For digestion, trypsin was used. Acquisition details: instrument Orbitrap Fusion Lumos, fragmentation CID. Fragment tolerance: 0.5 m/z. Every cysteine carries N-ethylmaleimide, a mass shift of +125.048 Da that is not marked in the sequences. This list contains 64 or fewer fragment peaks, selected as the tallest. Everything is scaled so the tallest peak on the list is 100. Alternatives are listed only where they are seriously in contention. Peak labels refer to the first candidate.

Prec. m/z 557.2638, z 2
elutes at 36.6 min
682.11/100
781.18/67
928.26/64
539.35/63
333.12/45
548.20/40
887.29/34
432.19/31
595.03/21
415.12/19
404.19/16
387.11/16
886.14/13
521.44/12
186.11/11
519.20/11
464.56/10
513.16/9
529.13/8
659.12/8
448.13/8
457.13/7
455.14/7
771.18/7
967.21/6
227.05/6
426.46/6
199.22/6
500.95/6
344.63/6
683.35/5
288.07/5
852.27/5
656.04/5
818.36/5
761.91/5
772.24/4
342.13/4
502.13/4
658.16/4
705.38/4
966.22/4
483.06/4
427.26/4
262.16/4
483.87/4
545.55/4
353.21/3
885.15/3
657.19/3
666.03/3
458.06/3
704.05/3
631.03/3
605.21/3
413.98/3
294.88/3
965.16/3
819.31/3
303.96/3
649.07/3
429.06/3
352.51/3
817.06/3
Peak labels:
y_2+: 262.16
y_4+: 448.13
y_5+: 595.03
y_6+: 682.11
y_7+: 781.18
y_8+: 928.26
y_8++: 464.56
y_9++: 521.44
b_2+: 186.11
b_4+: 432.19
b_5+: 519.20
b_8+: 852.27
b_9+: 967.21
b_4-H2O+: 413.98
b_4-NH3+: 415.12
a_4+: 404.19
y_3+ or b_3+: 333.12
p-H2O++: 548.20
Peptide call: ANFVSFDADK (prob. 99%)
PTMs: none
Elemental formula: C50H72N12O17
Error: -0.7 ppm
Intensity explained: 60%
Bonds covered: 8 of 9
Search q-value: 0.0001
Residues whose order the peaks leave open: D7-A8